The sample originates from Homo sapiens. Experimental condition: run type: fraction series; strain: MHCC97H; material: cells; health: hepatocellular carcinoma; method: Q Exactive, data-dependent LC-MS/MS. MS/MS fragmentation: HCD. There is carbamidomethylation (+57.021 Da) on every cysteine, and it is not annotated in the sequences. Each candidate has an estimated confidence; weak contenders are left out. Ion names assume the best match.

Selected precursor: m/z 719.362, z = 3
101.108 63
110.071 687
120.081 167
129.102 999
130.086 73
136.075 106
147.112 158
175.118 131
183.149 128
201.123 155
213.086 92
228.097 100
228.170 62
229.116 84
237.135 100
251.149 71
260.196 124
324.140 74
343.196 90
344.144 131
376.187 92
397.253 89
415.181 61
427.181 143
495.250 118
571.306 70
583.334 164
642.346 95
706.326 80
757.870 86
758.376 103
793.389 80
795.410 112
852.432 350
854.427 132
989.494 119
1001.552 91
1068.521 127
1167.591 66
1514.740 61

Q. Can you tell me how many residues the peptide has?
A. A total of 19 residues.

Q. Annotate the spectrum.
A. 147.11 is y1; 260.20 is y2; 397.25 is y3; 583.33 is y4; 795.41 is y6; 852.43 is y7; 989.49 is y8; 495.25 is y8^2; 1514.74 is y13; 757.87 is y13^2; 793.39 is y14^2; 228.17 is b2; 343.20 is b3; 571.31 is b5; 642.35 is b6; 854.43 is b8; 1068.52 is b10; 1167.59 is b11; 129.10 is y1-18; 130.09 is y1-17; 101.11 is a1; 201.12 is int DI-28; 213.09 is int PD; 229.12 is int DI; 237.14 is int VH; 251.15 is int HL; 344.14 is int DIN[Deamidated]; 415.18 is int DIN[Deamidated]A; 427.18 is int PDVD; 110.07 is imm. H; 758.38 is y13^2 M+1

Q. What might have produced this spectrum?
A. KVDIN[Deamidated]APDVDVHGPDWHLK (99%)

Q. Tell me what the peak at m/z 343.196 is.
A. The annotation at m/z 343.196 is b3, which stands for the first 3 residues (KVD), charge 1+.

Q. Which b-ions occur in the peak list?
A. b2, b3, b5, b6, b8, b10 and b11.